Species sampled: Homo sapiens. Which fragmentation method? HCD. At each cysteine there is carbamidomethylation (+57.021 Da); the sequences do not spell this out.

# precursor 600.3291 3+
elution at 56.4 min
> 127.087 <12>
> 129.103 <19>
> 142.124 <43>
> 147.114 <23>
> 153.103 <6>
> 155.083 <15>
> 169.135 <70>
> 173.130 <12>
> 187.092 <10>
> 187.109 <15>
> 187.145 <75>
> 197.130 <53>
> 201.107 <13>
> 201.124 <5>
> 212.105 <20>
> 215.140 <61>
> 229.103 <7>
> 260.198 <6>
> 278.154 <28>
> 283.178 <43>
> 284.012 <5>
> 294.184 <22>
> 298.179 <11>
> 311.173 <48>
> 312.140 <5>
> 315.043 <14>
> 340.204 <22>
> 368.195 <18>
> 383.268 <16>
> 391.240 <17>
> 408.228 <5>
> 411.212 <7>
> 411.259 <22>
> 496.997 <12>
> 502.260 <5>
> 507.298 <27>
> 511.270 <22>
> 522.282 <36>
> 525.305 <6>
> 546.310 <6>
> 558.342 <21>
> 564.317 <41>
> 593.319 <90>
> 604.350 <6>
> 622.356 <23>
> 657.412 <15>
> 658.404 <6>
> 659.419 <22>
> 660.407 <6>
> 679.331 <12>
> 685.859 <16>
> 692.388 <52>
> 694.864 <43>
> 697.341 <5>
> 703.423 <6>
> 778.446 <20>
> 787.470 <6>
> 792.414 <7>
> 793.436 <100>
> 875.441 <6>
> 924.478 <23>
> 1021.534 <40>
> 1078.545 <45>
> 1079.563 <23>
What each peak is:
793.436 → y7
593.319 → y5
187.145 → a2
215.140 → b2
197.130 → b2-H2O
692.388 → y6
311.173 → int(VPGG)
1078.545 → y10
694.864 → y14^2
1021.534 → y9
522.282 → y4
278.154 → y2
507.298 → int(PVPGGV)
147.114 → y1
622.356 → b7
924.478 → y8
411.259 → b4
294.184 → b3-H2O
511.270 → y9^2
778.446 → b9
212.105 → int(PGG)
129.103 → y1-H2O
368.195 → int(PGGVG)
391.240 → y3
383.268 → a4
685.859 → y14-H2O^2
155.083 → int(PG)
201.107 → int(PM-CO)
127.087 → int(PG-CO)
173.130 → int(TV-CO)
298.179 → int(TPV)
229.103 → int(PM)
703.423 → b8-H2O
604.350 → b7-H2O
502.260 → y9-H2O^2
408.228 → int(PVPGG)
201.124 → int(TV)
Peptide call: ITPVPGGVGPMTVAMLMK
Estimated confidence: secure, 99%
Runners-up: n/a
Monoisotopic mass: 1797.9555 Da | Intensity explained: 71% | Bond coverage: 13 of 17 | From protein: Bifunctional methylenetetrahydrofolate dehydrogenase/cyclohydrolase, mitochondrial (MTHFD2, P13995) | Species: Homo sapiens